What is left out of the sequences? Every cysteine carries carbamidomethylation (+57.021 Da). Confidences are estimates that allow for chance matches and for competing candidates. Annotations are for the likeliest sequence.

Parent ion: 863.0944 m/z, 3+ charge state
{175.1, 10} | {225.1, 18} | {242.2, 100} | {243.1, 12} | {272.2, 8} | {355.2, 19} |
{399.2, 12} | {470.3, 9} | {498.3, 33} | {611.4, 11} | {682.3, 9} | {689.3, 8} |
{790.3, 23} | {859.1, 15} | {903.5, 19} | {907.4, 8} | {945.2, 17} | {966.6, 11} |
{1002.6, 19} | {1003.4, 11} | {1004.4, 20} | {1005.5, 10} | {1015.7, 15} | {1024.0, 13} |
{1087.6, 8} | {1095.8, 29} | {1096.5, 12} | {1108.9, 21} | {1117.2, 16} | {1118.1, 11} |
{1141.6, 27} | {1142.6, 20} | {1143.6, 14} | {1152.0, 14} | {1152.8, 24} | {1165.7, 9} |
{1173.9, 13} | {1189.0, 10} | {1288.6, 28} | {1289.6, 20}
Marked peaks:
y1 +R	175.1
y5	689.3
y6 +T	790.3
y7 +I	903.5
y8 +T	1004.4
y9 +H	1141.6
y10 +F	1288.6
y16++	966.6
y17++ +D	1024.0
y18++ +W	1117.2
y19++ +I	1173.9
b2 +LQ	242.2
b3 +I	355.2
b2-NH3	225.1
b9-H2O++	498.3
y8 isotope	1005.5
y10 isotope	1289.6
ID: LQIWDTAGQER(cit)FHTITTSYYR
Confidence in the match: 0.85
Competing matches: LQIWDTAGQ(deam)ERFHTITTSYYR (0.05)
Localization is not certain.
Formula: C117H171N31O36; Calculated monoisotopic mass: 2586.2503 Da; Intensity explained: 55%; Bond coverage: 11 of 20; Organism: Homo sapiens; Order not shown by the fragments: L1-Q2, T6-R11, T17-Y20

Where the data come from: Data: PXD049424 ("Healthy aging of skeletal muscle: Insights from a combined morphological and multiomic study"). In terms of species, the sample is from Homo sapiens. enzyme=trypsin. Instrument = Orbitrap Fusion Lumos; fragmentation = HCD. Fragment m/z values are accurate only to about 0.5.